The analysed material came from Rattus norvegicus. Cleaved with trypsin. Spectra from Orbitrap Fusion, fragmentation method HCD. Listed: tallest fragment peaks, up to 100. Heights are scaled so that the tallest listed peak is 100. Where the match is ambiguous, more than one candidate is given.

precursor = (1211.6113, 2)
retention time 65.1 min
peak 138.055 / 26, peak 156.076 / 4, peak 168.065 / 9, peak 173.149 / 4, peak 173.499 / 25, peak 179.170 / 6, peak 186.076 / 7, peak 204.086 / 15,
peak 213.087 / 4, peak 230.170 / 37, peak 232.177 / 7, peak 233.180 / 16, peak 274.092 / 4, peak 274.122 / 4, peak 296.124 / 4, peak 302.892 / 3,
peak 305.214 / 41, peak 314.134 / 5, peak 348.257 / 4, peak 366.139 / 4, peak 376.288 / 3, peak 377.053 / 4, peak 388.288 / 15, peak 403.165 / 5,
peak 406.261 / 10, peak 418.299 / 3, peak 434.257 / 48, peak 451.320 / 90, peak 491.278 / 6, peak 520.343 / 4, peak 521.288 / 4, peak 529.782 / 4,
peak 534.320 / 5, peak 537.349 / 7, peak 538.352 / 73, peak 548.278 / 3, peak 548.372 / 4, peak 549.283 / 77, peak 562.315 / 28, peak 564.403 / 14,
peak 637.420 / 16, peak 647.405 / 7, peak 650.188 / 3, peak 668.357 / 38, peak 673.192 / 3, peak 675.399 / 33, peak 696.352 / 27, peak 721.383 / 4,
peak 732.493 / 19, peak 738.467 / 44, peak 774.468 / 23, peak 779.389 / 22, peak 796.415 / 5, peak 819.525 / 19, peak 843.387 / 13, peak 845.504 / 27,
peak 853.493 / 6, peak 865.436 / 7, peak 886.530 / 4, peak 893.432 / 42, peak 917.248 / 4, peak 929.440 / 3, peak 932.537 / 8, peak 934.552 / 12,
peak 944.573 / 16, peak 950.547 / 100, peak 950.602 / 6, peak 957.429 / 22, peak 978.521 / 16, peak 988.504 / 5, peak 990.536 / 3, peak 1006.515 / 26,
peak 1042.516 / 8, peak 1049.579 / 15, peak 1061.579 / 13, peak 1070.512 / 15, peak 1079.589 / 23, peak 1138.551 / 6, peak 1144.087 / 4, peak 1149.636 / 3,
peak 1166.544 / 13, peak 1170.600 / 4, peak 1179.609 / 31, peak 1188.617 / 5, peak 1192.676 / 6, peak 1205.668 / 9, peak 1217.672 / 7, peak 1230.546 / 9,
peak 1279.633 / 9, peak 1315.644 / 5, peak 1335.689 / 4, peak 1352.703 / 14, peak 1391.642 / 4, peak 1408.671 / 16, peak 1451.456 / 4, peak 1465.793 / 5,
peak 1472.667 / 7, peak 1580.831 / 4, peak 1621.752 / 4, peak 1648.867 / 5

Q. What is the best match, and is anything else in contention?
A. (+304.21)-EDFM(+15.99)NIC(+57.02)IEPDTVSK(+304.21) - 99%

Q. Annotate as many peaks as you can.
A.
- y1, 451.32
- y2, 538.35
- y3, 637.42
- y4, 738.47
- y5, 853.49
- y6, 950.55
- y7, 1079.59
- y8, 1192.68
- y9, 1352.70
- y10, 1465.79
- b1, 434.26
- b2, 549.28
- b3, 696.35
- b4, 843.39
- b5, 957.43
- b6, 1070.51
- b7, 1230.55
- b9, 1472.67
- y2-H2O, 520.34
- y6-H2O, 932.54
- y7-H2O, 1061.58
- y9-NH3, 1335.69
- b4-CH4SO, 779.39
- b5-CH4SO, 893.43
- b6-CH4SO, 1006.52
- b7-CH4SO, 1166.54
- b8-CH4SO, 1279.63
- b9-CH4SO, 1408.67
- a1, 406.26
- a2, 521.29
- a3, 668.36
- a5, 929.44
- a6, 1042.52
- parent-CH4SO²⁺, 1179.61
- int PD, 213.09
- int IC(+57.02), 274.12
- int PDT-H2O, 296.12
- int PDT, 314.13
- int C(+57.02)IE, 403.17
- whole tag, 305.21

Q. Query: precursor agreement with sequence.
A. Calculated m/z: 1211.6099; error: +1.1 ppm.

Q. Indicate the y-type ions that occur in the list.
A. y1, y2, y3, y4, y5, y6, y7, y8, y9 and y10.